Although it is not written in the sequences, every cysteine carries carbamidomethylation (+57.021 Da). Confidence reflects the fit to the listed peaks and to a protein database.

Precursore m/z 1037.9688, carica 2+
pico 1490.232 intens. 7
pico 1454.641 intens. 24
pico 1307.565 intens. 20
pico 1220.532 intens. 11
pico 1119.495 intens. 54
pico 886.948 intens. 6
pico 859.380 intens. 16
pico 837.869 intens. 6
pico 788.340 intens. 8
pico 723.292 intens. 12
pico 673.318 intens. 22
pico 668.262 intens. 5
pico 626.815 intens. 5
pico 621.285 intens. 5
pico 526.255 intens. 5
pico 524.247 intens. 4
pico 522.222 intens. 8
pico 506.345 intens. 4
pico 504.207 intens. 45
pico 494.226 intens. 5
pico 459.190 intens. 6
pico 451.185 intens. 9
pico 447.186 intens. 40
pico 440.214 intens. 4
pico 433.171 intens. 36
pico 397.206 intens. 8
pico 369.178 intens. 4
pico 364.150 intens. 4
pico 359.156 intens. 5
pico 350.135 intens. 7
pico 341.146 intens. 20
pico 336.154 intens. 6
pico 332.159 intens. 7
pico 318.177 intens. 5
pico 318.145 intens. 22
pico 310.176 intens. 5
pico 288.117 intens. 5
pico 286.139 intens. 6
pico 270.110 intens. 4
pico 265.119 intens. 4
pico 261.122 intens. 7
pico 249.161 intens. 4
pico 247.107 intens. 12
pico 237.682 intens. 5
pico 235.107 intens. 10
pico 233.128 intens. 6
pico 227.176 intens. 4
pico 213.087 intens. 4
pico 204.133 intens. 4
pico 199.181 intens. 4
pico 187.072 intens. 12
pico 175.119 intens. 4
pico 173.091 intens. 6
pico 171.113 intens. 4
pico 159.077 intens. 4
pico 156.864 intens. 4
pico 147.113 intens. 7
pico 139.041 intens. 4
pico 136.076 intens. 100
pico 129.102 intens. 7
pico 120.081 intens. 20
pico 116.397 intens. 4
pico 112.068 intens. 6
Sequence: DAYTAVFSTPYADFESYK (very high)
Molecular formula: C97H131N19O32
Theoretical neutral mass: 2073.9208 Da
Precursor mass error: +1.1 ppm
Cleavages seen: 15 of 17
Protein match: DUF5723 domain-containing protein (TPE_0228, S6A7V1)
Location: 237-254
Order taken from the database: D1-A2, P10-Y11
Annotated peaks:
ion	m/z
immonium F	120.081
y1-H2O	129.102
immonium Y	136.076
y1	147.113
a2	159.077
int AV	171.113
int TA	173.091
b2	187.072
int PY-CO	233.128
int AY	235.107
int YT-H2O	247.107
int PY	261.122
int YT	265.119
int STP	286.139
y2	310.176
int AYT-H2O	318.145
int PYA	332.159
int AYT	336.154
b3	350.135
int FES	364.150
y3	397.206
b4-H2O	433.171
int PYAD	447.186
b4	451.185
a5	494.226
b5-H2O	504.207
b5	522.222
y4	526.255
b6	621.285
y5	673.318
int PYADFE	723.292
y6	788.340
y7	859.380
y9	1119.495
y10	1220.532
y11	1307.565
y12	1454.641

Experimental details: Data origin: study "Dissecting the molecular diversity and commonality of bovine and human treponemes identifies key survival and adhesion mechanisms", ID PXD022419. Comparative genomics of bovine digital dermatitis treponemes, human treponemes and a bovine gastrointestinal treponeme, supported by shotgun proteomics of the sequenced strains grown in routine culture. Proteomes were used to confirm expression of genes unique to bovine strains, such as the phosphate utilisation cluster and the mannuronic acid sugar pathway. Conditions of this sample: organism: Treponema pedis; material: cell pellet. For digestion, trypsin was used. Measured on Q Exactive.